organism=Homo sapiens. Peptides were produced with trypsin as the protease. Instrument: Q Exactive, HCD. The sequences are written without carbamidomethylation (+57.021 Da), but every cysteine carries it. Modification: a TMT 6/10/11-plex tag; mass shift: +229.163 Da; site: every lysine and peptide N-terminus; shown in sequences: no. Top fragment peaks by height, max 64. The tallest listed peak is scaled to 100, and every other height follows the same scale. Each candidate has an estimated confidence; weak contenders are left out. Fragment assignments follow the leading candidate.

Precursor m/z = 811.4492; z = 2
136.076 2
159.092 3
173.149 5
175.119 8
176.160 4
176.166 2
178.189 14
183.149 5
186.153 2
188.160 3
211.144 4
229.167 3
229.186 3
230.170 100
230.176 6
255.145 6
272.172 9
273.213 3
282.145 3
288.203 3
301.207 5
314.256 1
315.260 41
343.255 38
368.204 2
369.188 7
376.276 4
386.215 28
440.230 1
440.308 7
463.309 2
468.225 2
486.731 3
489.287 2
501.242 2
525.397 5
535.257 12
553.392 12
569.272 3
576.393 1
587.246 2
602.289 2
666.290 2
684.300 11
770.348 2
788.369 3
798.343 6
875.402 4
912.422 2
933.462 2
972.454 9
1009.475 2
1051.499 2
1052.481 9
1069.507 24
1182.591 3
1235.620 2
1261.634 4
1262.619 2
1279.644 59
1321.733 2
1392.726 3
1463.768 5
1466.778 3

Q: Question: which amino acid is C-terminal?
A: Arginine (R).

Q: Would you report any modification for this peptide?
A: No, none.

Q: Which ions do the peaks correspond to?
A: y1 +R 175.119, y2 +P 272.172, y3 +N 386.215, y4 +D 501.242, y5 +T 602.289, y6 +W 788.369, y7 +S 875.402, y8 +P 972.454, y8^2 486.731, y9 +P 1069.507, y9^2 535.257, y10 +L 1182.591, y11 +P 1279.644, b1 +I 343.255, b2 +P 440.308, b3 +L 553.392, y2-NH3 255.145, y3-H2O 368.204, y3-NH3 369.188, y9-H2O 1051.499, y9-NH3 1052.481, y11-H2O 1261.634, y11-NH3 1262.619, a1 315.260, a3 525.397, internal PL-CO 183.149, internal PL 211.144, internal PPS 282.145, internal PPSW 468.225, internal PPSWT 569.272, internal PSWTD 587.246, internal PPSWTD 684.300, W immonium 159.092, cleaved tag 230.170

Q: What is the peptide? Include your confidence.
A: IPLPPSWTDNPR (confidence 0.99)

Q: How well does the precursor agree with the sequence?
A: Computed m/z 811.4486, giving +0.7 ppm error.